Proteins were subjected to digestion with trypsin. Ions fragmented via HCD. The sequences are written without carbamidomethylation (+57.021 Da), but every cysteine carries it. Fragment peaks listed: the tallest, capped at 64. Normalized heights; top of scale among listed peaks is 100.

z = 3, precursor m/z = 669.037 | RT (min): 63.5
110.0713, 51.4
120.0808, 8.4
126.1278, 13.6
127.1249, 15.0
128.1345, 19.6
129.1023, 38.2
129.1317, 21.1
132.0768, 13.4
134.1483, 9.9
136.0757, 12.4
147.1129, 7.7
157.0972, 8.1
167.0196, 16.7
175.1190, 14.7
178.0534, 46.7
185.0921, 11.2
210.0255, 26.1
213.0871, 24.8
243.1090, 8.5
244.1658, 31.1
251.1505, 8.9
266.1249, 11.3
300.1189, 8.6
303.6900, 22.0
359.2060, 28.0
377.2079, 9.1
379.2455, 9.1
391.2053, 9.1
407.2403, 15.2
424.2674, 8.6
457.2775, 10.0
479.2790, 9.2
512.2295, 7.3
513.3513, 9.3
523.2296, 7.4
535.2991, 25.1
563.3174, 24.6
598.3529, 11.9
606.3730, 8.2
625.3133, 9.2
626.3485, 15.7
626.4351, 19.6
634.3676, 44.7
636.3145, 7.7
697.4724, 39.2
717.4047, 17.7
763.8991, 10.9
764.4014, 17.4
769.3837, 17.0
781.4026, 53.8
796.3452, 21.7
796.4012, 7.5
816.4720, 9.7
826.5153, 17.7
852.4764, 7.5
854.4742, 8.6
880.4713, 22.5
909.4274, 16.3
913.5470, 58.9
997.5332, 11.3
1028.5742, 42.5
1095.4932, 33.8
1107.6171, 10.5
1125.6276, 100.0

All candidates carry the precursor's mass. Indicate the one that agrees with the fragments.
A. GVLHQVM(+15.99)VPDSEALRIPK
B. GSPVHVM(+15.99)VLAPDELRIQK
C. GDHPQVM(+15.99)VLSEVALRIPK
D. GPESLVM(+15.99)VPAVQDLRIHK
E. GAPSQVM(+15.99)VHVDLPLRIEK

Candidate A, GVLHQVM(+15.99)VPDSEALRIPK. Number of matched b and y ions: 18 for A, 2 for B, 5 for C, 1 for D and 1 for E.

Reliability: 99%
Peak assignments:
110.0713,immonium H
129.1023,a2
147.1129,y1
157.0972,b2
185.0921,internal PD-28
213.0871,internal PD
244.1658,y2
251.1505,internal LH
266.1249,internal HQ
300.1189,internal PDS
379.2455,a4
391.2053,b7^2+
407.2403,b4
457.2775,y8^2+
512.2295,internal HQVM(+15.99)
513.3513,y4
535.2991,b5
563.3174,y10^2+
606.3730,a6
626.4351,y5
634.3676,b6
697.4724,y6
717.4047,b7-64
781.4026,b7
816.4720,b8-64
826.5153,y7
852.4764,a8
880.4713,b8
913.5470,y8
1028.5742,y9
1107.6171,y10-18
1125.6276,y10